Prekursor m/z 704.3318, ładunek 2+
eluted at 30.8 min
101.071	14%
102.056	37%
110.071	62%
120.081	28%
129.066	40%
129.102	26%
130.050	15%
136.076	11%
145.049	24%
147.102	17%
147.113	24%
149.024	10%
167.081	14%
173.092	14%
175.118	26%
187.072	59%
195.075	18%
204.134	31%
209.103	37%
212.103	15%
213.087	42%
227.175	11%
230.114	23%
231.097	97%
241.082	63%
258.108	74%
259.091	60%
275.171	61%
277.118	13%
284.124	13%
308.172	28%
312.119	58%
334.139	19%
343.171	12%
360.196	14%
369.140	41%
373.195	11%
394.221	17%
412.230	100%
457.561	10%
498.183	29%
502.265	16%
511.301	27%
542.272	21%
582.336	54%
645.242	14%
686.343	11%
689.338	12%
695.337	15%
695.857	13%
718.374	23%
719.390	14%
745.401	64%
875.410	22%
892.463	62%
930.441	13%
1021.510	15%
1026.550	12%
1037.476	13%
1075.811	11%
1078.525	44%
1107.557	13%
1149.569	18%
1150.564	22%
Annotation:
| m/z | ion |
|---|---|
| 147.113 | y(1)+ +K |
| 204.134 | y(2)+ +G |
| 275.171 | y(3)+ +A |
| 412.230 | y(4)+ +H |
| 511.301 | y(5)+ +V |
| 582.336 | y(6)+ +A |
| 745.401 | y(7)+ +Y |
| 892.463 | y(8)+ +F |
| 1021.510 | y(9)+ +E |
| 1078.525 | y(10)+ +G |
| 1149.569 | y(11)+ +A |
| 259.091 | b(2)+ +EE |
| 129.102 | y(1)-H2O+ |
| 394.221 | y(4)-H2O+ |
| 241.082 | b(2)-H2O+ |
| 312.119 | b(3)-H2O+ |
| 369.140 | b(4)-H2O+ |
| 498.183 | b(5)-H2O+ |
| 102.056 | a(1)+ |
| 231.097 | a(2)+ |
| 101.071 | AG-CO internal |
| 129.066 | AG internal |
| 187.072 | GE internal |
| 209.103 | HA internal |
| 258.108 | EAG internal |
| 277.118 | EF internal |
| 308.172 | AVH internal |
| 334.139 | GEF internal |
| 110.071 | immonium H |
| 120.081 | immonium F |
| 136.076 | immonium Y |
| 1150.564 | y(11)+ isotope |
Suggested sequence: EEAGEFYAVHAGK, firm
Modified residues: none | Theoretical neutral mass: 1406.6466 Da | Mass error: +1.7 ppm | Explained intensity: 72% | Cleavages seen: 11 of 12 | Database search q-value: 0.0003 | Protein's organism: Chlamydomonas reinhardtii | Precursor neutral mass: 1406.649 Da | Order taken from the database: none

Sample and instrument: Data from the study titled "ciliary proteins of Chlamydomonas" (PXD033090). The sample was obtained from Chlamydomonas reinhardtii. Conditions of this sample: strain: 21gr (CC-1690, mt+); genotype: wild type; material: cilia. Peptides were generated by digestion with trypsin. Setup: Q Exactive HF, HCD.